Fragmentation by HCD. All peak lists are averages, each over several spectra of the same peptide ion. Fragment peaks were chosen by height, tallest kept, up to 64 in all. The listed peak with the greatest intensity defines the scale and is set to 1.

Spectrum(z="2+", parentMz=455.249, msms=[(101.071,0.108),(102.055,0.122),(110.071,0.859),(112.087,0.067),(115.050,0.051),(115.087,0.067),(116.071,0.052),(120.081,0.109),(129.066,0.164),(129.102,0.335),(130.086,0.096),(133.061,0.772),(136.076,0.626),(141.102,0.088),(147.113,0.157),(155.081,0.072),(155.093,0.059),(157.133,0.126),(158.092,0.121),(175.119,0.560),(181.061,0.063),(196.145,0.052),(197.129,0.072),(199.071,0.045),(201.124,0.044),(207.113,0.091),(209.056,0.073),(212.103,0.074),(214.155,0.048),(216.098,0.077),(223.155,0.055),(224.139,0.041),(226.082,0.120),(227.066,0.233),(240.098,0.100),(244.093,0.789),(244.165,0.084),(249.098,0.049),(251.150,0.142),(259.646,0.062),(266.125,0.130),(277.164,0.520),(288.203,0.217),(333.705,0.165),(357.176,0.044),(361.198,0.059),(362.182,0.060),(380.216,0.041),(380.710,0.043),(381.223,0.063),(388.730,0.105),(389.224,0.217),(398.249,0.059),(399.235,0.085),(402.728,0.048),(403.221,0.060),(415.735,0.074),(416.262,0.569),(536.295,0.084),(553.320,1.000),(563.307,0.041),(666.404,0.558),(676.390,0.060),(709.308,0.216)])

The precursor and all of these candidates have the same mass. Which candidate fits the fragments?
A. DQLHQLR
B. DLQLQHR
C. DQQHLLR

A, namely DQLHQLR. In terms of matched b and y ions, the counts are 9 for A, 4 for B and 5 for C.

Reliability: secure
Fragment ions: 553.320 = y_4, 110.071 = immonium H, 244.093 = b_2, 416.262 = y_3, 175.119 = y_1, 666.404 = y_5, 277.164 = y_4^2, 227.066 = b_2-17, 389.224 = y_6-17^2, 288.203 = y_2, 333.705 = y_5^2, 251.150 = internal-LH, 266.125 = internal-HQ, 158.092 = y_1-17, 226.082 = b_2-18, 101.071 = immonium Q, 399.235 = y_3-17, 536.295 = y_4-17, 216.098 = a_2, 112.087 = immonium R-17, 398.249 = y_3-18, 223.155 = internal-LH-28, 357.176 = b_3